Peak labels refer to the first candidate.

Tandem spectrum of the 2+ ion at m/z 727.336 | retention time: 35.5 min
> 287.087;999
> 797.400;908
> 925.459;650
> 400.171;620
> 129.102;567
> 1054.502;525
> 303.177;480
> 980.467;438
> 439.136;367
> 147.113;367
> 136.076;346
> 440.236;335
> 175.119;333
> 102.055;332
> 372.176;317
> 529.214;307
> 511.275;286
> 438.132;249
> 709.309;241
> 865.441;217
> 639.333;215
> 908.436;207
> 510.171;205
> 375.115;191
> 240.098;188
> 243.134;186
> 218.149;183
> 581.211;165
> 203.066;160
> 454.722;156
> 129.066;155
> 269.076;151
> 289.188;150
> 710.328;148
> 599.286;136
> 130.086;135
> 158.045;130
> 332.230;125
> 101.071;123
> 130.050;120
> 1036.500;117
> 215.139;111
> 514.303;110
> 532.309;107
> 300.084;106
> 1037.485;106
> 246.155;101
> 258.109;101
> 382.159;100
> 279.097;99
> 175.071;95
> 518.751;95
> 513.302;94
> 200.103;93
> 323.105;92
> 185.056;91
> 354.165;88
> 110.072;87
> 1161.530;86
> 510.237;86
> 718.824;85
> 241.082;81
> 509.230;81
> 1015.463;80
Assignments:
y(1) +R: 175.119
y(2) +A: 246.155
y(3) +G: 303.177
y(4) +H: 440.236
y(5) +A: 511.275
y(6) +Q: 639.333
y(8) +AS: 797.400
y(9) +Q: 925.459
y(10) +E: 1054.502
b(1) +[+27.9949]-E: 158.045
b(2) +E: 287.087
b(3) +L: 400.171
b(4) +E: 529.214
y(9)-NH3: 908.436
y(9)-NH3(2+): 454.722
y(10)-H2O: 1036.500
y(10)-H2O(2+): 518.751
b(2)-H2O: 269.076
b(3)-H2O: 382.159
a(1): 130.050
a(3): 372.176
parent-NH3(2+): 718.824
int. GA: 129.066
int. QA: 200.103
int. EL-CO: 215.139
int. EQ-H2O: 240.098
int. EL: 243.134
int. EQ: 258.109
imm(Q): 101.071
imm(E): 102.055
imm(H): 110.072
ID: [+27.9949]-EELEQASQAHGAR
Confidence: 0.90
Alternative assignments: nothing close
Mods: formylation on the N-terminus
Theoretical neutral mass: 1452.6593 Da
Bonds covered: 11 of 12
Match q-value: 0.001
From protein: Nuclear mitotic apparatus protein 1 (NUMA1, Q14980)
Protein positions: 483-495
Protein's organism: Homo sapiens

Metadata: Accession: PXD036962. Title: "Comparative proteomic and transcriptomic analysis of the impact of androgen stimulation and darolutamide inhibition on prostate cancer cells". Organism of origin: Homo sapiens. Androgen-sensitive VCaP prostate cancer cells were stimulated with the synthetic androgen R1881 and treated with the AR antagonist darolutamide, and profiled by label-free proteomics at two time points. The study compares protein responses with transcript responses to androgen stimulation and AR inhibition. Sample details: strain: VCaP; material: prostate cancer cell line. For digestion, trypsin was used. The mass spectrometer used was Q Exactive Plus, with HCD as the fragmentation method.